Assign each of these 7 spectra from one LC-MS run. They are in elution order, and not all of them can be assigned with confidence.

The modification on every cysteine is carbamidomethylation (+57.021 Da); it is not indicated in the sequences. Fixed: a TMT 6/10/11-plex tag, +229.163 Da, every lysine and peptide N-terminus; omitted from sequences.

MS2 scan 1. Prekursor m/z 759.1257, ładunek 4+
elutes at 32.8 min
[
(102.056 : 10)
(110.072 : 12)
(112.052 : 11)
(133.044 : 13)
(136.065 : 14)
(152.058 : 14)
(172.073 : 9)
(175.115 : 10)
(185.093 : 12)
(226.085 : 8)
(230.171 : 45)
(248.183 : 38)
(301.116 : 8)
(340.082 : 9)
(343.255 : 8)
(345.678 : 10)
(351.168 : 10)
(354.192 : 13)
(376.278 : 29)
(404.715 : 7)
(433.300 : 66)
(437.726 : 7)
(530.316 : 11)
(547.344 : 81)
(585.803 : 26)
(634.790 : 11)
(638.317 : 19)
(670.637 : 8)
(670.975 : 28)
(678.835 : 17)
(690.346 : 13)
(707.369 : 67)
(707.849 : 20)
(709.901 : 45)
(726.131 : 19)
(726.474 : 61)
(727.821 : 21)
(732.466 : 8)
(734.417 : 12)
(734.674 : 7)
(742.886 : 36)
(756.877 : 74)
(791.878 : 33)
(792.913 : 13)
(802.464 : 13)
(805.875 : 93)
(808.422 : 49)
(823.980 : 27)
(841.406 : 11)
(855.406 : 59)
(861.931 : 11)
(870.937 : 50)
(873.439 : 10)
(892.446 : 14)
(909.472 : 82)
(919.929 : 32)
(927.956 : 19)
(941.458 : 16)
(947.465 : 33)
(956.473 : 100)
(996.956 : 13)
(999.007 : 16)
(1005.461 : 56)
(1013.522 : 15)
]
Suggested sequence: LSSERPS[+79.9663]SDGEGVVENGITTCNGK at M+2 (0.45); else LSSERPSS[+79.9663]DGEGVVENGITTCNGK at M+2 (0.40); else LS[+79.9663]SERPSSDGEGVVENGITTCNGK at M+2 (0.10); else LSS[+79.9663]ERPSSDGEGVVENGITTCNGK at M+2 (0.05)
Too few site-determining ions to place the modification firmly.
Matched peaks for the leading candidate: 376.278 = y(1); 433.300 = y(2); 547.344 = y(3); 707.369 = y(4); 354.192 = y(4)^2; 808.422 = y(5); 404.715 = y(5)^2; 909.472 = y(6); 343.255 = b(1); 802.464 = b(5); 634.790 = b(9)^2; 727.821 = b(11)^2; 805.875 = b(13)^2; 855.406 = b(14)^2; 919.929 = b(15)^2; 1005.461 = b(17)^2; 530.316 = y(3)-NH3; 690.346 = y(4)-NH3; 345.678 = y(4)-NH3^2; 892.446 = y(6)-NH3; 873.439 = y(15)-H2O^2; 585.803 = b(9)-H3PO4^2; 678.835 = b(11)-H3PO4^2; 756.877 = b(13)-H3PO4^2; 870.937 = b(15)-H3PO4^2; 927.956 = b(16)-H3PO4^2; 956.473 = b(17)-H3PO4^2; 996.956 = b(17)-NH3^2; 172.073 = int NG; 301.116 = int ENG; 102.056 = imm. E; 133.044 = imm. C(cam); 230.171 = whole tag

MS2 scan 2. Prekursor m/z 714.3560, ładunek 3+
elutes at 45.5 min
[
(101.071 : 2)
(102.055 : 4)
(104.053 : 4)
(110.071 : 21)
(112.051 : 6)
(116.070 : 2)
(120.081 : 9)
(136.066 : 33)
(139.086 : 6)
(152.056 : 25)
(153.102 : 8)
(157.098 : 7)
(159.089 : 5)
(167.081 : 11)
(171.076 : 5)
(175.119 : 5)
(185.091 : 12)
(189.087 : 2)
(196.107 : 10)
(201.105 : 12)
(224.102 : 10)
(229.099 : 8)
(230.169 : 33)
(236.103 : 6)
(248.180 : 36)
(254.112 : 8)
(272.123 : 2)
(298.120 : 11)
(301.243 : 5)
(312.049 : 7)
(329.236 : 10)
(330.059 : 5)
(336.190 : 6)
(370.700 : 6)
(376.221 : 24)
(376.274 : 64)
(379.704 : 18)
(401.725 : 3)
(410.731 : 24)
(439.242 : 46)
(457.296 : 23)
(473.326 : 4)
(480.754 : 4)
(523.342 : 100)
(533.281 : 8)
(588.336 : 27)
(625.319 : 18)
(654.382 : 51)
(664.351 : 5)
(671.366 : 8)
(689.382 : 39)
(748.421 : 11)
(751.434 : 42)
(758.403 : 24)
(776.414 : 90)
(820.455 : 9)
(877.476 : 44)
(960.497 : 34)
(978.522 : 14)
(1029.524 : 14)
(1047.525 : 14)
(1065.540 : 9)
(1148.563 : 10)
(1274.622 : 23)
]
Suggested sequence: VQMTSP[+15.9949]SSTGS[+79.9663]PMFK at M+2 (0.98)
Chemical formula: C83[13C]8H150N19[15N]2O31PS2; Matched intensity: 64%; Bonds covered: 9 of 14; Stretches of unproven order: P6-S11
Matched peaks: 376.274 = y(1); 523.342 = y(2); 654.382 = y(3); 751.434 = y(4); 376.221 = y(4)^2; 329.236 = b(1); 457.296 = b(2); 588.336 = b(3); 689.382 = b(4); 776.414 = b(5); 820.455 = y(5)-H3PO4; 410.731 = y(5)-H3PO4^2; 877.476 = y(6)-H3PO4; 439.242 = y(6)-H3PO4^2; 978.522 = y(7)-H3PO4; 533.281 = y(8)-H3PO4^2; 671.366 = b(4)-H2O; 758.403 = b(5)-H2O; 301.243 = a(1); 748.421 = a(5); 171.076 = int TS-H2O; 189.087 = int TS; 201.105 = int PM-CO; 229.099 = int PM; 101.071 = imm. Q; 104.053 = imm. M; 120.081 = imm. F; 230.169 = whole tag

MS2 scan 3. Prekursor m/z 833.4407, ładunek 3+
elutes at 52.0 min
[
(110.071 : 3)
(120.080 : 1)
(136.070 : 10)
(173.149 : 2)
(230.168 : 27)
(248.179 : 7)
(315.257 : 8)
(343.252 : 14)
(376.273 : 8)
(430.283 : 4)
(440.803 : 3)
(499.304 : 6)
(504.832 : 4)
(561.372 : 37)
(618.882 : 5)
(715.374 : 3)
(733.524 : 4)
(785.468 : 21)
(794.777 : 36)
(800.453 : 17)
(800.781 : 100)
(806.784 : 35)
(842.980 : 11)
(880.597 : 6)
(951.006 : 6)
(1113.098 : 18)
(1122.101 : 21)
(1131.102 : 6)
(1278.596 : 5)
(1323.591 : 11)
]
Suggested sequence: LSS[+79.9663]TDDGYIDLQFKK at M+1 (0.90); else LSST[+79.9663]DDGYIDLQFKK at M+1 (0.05)
Too few site-determining ions to place the modification firmly.
Chemical formula: C101[13C]12H181N21[15N]3O36P; Matched intensity: 65%; Bonds covered: 10 of 14; Stretches of unproven order: S3-D5, G7-I9
Matched peaks for the leading candidate: 376.273 = y(1); 733.524 = y(2); 880.597 = y(3); 440.803 = y(3)^2; 504.832 = y(4)^2; 561.372 = y(5)^2; 618.882 = y(6)^2; 785.468 = y(9)^2; 842.980 = y(10)^2; 343.252 = b(1); 430.283 = b(2); 499.304 = b(3)-H3PO4; 715.374 = b(5)-H3PO4; 1278.596 = b(10)-H3PO4; 315.257 = a(1); 800.453 = parent-H3PO4^3; 120.080 = imm. F; 230.168 = whole tag; 800.781 = parent-H3PO4^3 M+1

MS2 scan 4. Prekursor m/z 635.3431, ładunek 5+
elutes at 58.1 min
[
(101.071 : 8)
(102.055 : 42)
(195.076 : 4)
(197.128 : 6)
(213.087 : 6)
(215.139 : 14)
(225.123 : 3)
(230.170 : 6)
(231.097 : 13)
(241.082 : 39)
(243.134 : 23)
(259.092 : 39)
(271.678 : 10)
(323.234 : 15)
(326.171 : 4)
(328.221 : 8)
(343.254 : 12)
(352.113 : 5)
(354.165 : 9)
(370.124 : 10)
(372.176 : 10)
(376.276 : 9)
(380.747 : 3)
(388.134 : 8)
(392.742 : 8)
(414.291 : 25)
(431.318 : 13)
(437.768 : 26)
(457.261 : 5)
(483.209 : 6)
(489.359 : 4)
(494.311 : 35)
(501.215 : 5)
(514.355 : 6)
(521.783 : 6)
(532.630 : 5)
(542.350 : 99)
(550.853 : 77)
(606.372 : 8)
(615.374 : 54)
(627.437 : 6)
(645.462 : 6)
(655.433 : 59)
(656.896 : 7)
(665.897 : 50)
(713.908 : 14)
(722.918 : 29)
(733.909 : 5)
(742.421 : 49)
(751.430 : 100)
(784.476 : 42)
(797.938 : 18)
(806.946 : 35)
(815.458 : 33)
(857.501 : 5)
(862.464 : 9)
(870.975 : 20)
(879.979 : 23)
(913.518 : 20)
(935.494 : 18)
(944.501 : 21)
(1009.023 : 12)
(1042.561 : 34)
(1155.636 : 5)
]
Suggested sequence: IAQLEEELEEEQGNTELINDRLK at M+1 (0.99)
Chemical formula: C130[13C]8H229N33[15N]2O49; Matched intensity: 92%; Bonds covered: 22 of 22; Stretches of unproven order: none
Matched peaks: 376.276 = y(1); 489.359 = y(2); 645.462 = y(3); 323.234 = y(3)^2; 380.747 = y(4)^2; 437.768 = y(5)^2; 494.311 = y(6)^2; 550.853 = y(7)^2; 615.374 = y(8)^2; 665.897 = y(9)^2; 722.918 = y(10)^2; 751.430 = y(11)^2; 815.458 = y(12)^2; 879.979 = y(13)^2; 944.501 = y(14)^2; 1009.023 = y(15)^2; 343.254 = b(1); 414.291 = b(2); 542.350 = b(3); 655.433 = b(4); 784.476 = b(5); 913.518 = b(6); 1042.561 = b(7); 1155.636 = b(8); 857.501 = y(5)-NH3; 606.372 = y(8)-H2O^2; 656.896 = y(9)-H2O^2; 713.908 = y(10)-H2O^2; 742.421 = y(11)-H2O^2; 806.946 = y(12)-NH3^2; 870.975 = y(13)-H2O^2; 935.494 = y(14)-H2O^2; 514.355 = a(3); 627.437 = a(4); 213.087 = int TE-H2O; 215.139 = int LE-CO; 225.123 = int LE-H2O; 231.097 = int TE; 241.082 = int EE-H2O; 243.134 = int LE; 259.092 = int EE; 354.165 = int LEE-H2O; 370.124 = int EEE-H2O; 372.176 = int LEE; 388.134 = int EEE; 501.215 = int LEEE; 101.071 = imm. Q; 102.055 = imm. E; 230.170 = whole tag

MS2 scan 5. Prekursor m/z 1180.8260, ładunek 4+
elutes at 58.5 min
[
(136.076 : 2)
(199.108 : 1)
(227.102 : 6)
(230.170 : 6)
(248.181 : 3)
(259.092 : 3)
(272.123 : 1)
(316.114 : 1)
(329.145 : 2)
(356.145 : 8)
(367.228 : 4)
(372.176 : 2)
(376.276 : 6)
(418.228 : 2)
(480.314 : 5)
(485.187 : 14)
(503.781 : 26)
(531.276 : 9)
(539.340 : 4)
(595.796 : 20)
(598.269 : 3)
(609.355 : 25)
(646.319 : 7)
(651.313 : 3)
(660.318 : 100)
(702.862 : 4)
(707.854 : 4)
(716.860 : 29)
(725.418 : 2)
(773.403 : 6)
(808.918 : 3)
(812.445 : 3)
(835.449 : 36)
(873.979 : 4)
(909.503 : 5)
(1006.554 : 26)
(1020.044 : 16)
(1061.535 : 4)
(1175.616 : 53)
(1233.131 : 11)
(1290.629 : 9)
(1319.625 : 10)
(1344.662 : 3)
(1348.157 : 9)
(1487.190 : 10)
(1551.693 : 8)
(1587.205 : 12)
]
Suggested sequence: HLEPEPEEEIIAEDYDDDPVDYEATRLEGLPPSWYK at M+2 (0.99)
Chemical formula: C207[13C]8H315N45[15N]2O72; Matched intensity: 92%; Bonds covered: 22 of 35; Stretches of unproven order: P4-E5, P6-E7, D14-Y15, P19-D21, Y22-L30
Matched peaks: 376.276 = y(1); 539.340 = y(2); 725.418 = y(3); 812.445 = y(4); 909.503 = y(5); 1006.554 = y(6); 503.781 = y(6)^2; 1020.044 = y(15)^2; 1175.616 = y(18)^2; 1233.131 = y(19)^2; 1290.629 = y(20)^2; 1348.157 = y(21)^2; 1487.190 = y(23)^2; 367.228 = b(1); 480.314 = b(2); 609.355 = b(3); 835.449 = b(5); 418.228 = b(5)^2; 1061.535 = b(7); 531.276 = b(7)^2; 595.796 = b(8)^2; 1319.625 = b(9); 660.318 = b(9)^2; 716.860 = b(10)^2; 773.403 = b(11)^2; 808.918 = b(12)^2; 651.313 = b(9)-H2O^2; 707.854 = b(10)-H2O^2; 199.108 = int EP-CO; 227.102 = int EP; 259.092 = int EE; 316.114 = int AED; 356.145 = int EPE; 372.176 = int EEI; 485.187 = int EPEE; 598.269 = int PEEEI; 136.076 = imm. Y; 230.170 = whole tag

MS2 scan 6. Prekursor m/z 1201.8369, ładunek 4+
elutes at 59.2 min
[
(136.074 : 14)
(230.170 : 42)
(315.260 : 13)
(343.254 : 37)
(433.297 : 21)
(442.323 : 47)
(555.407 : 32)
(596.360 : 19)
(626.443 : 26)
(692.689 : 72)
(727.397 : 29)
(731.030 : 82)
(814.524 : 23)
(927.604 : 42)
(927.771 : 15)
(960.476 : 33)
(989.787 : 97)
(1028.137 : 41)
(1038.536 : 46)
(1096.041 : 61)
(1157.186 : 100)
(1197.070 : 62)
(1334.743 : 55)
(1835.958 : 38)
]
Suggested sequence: LVIASTLYEDGTLDDGEYNPTDDRPSRADQFEYVMYGK at M+2 (0.75); else LVIASTLYEDGTLDDGEYN[+0.9840]PTDDRPSRADQFEYVMYGK at M+1 (0.15)
A deamidated peptide is hard to tell from a heavier isotope of the unmodified one.
Matched peaks for the leading candidate: 433.297 = y(2); 596.360 = y(3); 727.397 = y(4); 960.476 = y(14)^2; 1038.536 = y(15)^2; 692.689 = y(15)^3; 1096.041 = y(16)^2; 731.030 = y(16)^3; 927.771 = y(21)^3; 989.787 = y(23)^3; 1028.137 = y(24)^3; 343.254 = b(1); 442.323 = b(2); 555.407 = b(3); 626.443 = b(4); 814.524 = b(6); 927.604 = b(7); 1334.743 = b(10); 1835.958 = b(15); 315.260 = a(1); 1197.070 = parent-NH3^4; 136.074 = imm. Y; 230.170 = whole tag

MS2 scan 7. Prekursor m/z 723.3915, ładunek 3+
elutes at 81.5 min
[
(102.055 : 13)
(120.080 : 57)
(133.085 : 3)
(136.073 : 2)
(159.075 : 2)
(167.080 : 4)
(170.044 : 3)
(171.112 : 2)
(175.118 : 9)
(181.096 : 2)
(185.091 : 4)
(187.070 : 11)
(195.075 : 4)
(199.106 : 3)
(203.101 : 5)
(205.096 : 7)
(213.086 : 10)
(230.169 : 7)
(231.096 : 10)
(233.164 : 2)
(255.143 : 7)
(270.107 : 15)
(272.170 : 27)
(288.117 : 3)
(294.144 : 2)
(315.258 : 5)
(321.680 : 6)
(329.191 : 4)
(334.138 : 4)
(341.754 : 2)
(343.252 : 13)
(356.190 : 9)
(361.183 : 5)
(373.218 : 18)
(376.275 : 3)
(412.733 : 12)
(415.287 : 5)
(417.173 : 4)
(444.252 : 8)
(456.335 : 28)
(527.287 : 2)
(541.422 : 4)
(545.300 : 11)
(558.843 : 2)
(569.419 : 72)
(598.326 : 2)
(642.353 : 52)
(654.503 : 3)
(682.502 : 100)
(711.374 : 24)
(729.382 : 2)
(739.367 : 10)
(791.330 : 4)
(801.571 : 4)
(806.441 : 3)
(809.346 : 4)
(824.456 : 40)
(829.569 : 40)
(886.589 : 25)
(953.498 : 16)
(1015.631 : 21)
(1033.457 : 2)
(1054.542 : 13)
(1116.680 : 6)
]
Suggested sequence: ILLLFGETELS[+79.9663]PTATPR at M+1 (0.99)
Chemical formula: C93[13C]4H161N21[15N]O31P; Matched intensity: 91%; Bonds covered: 15 of 16; Stretches of unproven order: E9-L10
Matched peaks: 175.118 = y(1); 272.170 = y(2); 373.218 = y(3); 444.252 = y(4); 545.300 = y(5); 642.353 = y(6); 321.680 = y(6)^2; 809.346 = y(7); 343.252 = b(1); 456.335 = b(2); 569.419 = b(3); 682.502 = b(4); 829.569 = b(5); 886.589 = b(6); 1015.631 = b(7); 1116.680 = b(8); 255.143 = y(2)-NH3; 356.190 = y(3)-NH3; 527.287 = y(5)-H2O; 711.374 = y(7)-H3PO4; 824.456 = y(8)-H3PO4; 412.733 = y(8)-H3PO4^2; 953.498 = y(9)-H3PO4; 1033.457 = y(9)-H2O; 1054.542 = y(10)-H3PO4; 315.258 = a(1); 541.422 = a(3); 654.503 = a(4); 801.571 = a(5); 159.075 = int GE-CO; 171.112 = int PT-CO; 181.096 = int PT-H2O; 187.070 = int GE; 199.106 = int PT; 203.101 = int ET-CO; 205.096 = int FG; 213.086 = int ET-H2O; 231.096 = int ET; 270.107 = int GET-H2O; 288.117 = int GET; 334.138 = int FGE; 102.055 = imm. E; 120.080 = imm. F; 230.169 = whole tag

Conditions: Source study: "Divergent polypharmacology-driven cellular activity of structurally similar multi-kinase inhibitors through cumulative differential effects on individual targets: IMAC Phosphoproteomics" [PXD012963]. Organism of origin: Homo sapiens. Sample details: strain: NCI-H1155; material: cells; health: lung cancer cell line; dose: 1 µM; time: 3 h; extract: IMAC phosphopeptide enrichment; tmt channels: DMSO vehicle, foretinib, cabozantinib (duplicates each). The protein sample was treated with trypsin for digestion. Tandem mass spectra were obtained on Q Exactive.